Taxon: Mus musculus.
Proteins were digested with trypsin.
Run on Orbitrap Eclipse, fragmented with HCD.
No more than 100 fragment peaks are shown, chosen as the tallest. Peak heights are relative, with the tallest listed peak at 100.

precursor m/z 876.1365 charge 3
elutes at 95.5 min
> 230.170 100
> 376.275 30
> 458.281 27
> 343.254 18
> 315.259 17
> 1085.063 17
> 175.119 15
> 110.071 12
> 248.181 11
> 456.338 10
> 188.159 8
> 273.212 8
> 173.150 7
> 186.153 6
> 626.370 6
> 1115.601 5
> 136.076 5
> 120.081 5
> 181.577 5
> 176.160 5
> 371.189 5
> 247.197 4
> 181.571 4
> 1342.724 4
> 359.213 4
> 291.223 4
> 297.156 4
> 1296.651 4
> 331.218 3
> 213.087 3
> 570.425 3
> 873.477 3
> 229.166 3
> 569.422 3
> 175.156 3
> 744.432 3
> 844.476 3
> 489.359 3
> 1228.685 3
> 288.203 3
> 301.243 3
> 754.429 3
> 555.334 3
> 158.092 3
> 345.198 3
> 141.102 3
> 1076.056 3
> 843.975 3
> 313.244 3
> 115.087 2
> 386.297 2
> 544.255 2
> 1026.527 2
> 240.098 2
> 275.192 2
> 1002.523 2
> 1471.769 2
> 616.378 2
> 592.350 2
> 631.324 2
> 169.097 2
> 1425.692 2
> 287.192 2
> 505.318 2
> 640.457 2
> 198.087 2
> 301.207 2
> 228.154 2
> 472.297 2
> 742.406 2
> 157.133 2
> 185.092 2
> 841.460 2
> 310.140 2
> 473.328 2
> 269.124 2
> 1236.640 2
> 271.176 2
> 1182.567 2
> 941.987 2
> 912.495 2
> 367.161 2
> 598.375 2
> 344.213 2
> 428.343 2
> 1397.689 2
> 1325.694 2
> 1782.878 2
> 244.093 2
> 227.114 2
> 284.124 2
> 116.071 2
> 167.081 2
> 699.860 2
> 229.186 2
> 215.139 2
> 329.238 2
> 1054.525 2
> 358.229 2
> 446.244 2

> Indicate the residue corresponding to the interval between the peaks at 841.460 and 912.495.
Delta = 71.035; match: alanine (A) (residue mass 71.037).

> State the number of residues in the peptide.
Residue count: 22.

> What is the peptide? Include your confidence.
{"(+229.16)-LDPAQSASRENLLEEQGSIALR": 0.99}

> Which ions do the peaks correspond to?
158.09,y1-NH3
175.12,y1
228.15,y4-NH3++
230.17,tag ion
271.18,y2-NH3
284.12,internal DPA
288.20,y2
297.16,internal PAQ
315.26,a1
343.25,b1
458.28,b2
555.33,b3
598.38,a4
616.38,y6
626.37,b4
699.86,b11++
744.43,y7
754.43,b5
841.46,b6
873.48,y8
912.50,b7
941.99,b15++
1002.52,y9
1076.06,y20-H2O++
1085.06,y20++
1115.60,y10
1228.69,y11
1325.69,y12-NH3
1342.72,y12
1471.77,y13